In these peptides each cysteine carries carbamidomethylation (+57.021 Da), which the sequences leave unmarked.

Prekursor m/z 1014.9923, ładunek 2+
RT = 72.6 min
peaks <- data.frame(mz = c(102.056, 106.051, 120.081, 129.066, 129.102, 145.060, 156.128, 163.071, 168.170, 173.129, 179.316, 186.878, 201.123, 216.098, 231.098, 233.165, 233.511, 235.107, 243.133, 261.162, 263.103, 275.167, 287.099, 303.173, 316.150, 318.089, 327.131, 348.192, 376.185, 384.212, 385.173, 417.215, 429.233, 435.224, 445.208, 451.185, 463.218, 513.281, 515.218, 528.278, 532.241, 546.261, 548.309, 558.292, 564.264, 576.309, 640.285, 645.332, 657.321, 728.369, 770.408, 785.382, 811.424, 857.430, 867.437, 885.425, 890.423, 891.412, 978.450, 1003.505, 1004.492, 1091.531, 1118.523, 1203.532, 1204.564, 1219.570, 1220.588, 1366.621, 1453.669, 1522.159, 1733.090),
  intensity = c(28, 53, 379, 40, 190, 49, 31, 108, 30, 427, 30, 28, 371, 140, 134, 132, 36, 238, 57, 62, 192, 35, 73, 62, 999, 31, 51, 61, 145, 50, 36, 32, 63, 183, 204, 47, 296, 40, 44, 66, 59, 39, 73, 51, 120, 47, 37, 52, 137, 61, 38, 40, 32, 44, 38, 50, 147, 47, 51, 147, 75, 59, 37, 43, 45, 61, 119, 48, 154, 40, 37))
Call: SLDFLSFTDLKDGNLEAGS (confidence 0.99)
PTMs: none
Elemental formula: C89H137N21O33
Mass error: +0.6 ppm
Species: Homo sapiens
Measured neutral mass: 2027.970 Da
Residues whose order the peaks leave open: S1-L2, S6-F7, K11-A17
Peak assignments: 316.150 b3, 173.129 a2, 120.081 immonium F, 201.123 b2, 463.218 b4, 235.107 internal SF, 445.208 b4-H2O, 263.103 internal DF, 435.224 a4, 1453.669 y14, 890.423 y9, 1003.505 y10, 376.185 internal LDF, 216.098 y3-H2O, 233.165 internal FL-CO, 163.071 y2, 287.099 internal DGN, 548.309 a5, 261.162 internal FL, 1219.570 y12, 348.192 internal FLS, 243.133 internal LE, 106.051 y1, 645.332 b6-H2O, 558.292 b5-H2O, 145.060 y2-H2O, 451.185 internal SFTD, 576.309 b5, 857.430 y16++, 129.066 internal AG, 1118.523 y11, 102.056 immonium E

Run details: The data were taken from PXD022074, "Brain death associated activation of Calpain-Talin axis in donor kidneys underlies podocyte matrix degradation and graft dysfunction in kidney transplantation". The sample is from Homo sapiens. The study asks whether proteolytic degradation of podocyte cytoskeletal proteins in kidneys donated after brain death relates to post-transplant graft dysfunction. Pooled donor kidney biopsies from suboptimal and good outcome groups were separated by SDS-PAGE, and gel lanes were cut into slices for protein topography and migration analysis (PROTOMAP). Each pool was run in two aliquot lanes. Recorded for this sample: run type: fraction series; material: kidney cortex biopsy, pooled; fraction: gel slice 16. Digestion: trypsin. Instrument of acquisition: Q Exactive HF.